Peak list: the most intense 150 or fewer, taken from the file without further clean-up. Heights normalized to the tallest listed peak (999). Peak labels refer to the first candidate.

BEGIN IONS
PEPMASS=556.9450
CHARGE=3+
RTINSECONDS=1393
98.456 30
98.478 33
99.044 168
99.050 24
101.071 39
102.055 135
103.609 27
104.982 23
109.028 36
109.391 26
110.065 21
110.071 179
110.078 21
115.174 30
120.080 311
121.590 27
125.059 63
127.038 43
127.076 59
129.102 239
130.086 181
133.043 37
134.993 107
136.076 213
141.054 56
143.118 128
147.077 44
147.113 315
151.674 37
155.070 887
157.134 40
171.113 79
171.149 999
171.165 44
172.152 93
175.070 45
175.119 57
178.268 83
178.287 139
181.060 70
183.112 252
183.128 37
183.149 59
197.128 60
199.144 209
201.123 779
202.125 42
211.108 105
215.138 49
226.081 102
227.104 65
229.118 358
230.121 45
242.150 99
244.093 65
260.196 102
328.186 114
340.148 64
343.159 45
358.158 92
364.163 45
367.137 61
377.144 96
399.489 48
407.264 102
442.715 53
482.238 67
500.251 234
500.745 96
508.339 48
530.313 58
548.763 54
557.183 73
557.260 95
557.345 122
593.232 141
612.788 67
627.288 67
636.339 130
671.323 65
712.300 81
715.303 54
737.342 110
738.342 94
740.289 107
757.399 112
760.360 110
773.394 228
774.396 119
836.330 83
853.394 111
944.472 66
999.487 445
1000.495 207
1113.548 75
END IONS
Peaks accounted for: 147.113 is y1, 260.196 is y2, 407.264 is y3, 636.339 is y5, 773.394 is y6, 999.487 is y8, 500.251 is y8^2, 671.323 is y11^2, 199.144 is b2, 328.186 is b3, 129.102 is y1-18, 130.086 is y1-17, 442.715 is y7-18^2, 612.788 is y10-18^2, 171.149 is a2, 340.148 is int(EVE-18), 343.159 is int(VEN), 358.158 is int(EVE), 364.163 is int(PEH), 367.137 is int(HND), 377.144 is int(NDF), 593.232 is int(PEHND), 102.055 is immonium E, 110.071 is immonium H, 120.080 is immonium F, 172.152 is a2 M+1, 774.396 is y6 M+1, 1000.495 is y8 M+1
Ranking:
* VVEVENPEHNDFLK (99%)
Formula: C74H113N19O25
Cleavages seen: 8 of 13
From protein: Septin-2 (SEPTIN2, Q15019)
Location: 262-275
Stretches of unproven order: V4-N6, P7-E8, N10-D11

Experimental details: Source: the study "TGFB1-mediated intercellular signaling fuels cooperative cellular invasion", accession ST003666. organism=Homo sapiens. The study asks how leader and follower cell subpopulations, isolated from a collectively invading cancer cell population by image-guided selection (SaGA), communicate during cooperative invasion. Conditioned media from the two subpopulations were compared by label-free proteomics to define differences in their secreted proteins. Recorded for this sample: material: conditioned medium; strain: leader subpopulation. The protein sample was treated with trypsin for digestion. Instrument = Thermo Orbitrap Fusion Lumos Tribrid; fragmentation = HCD.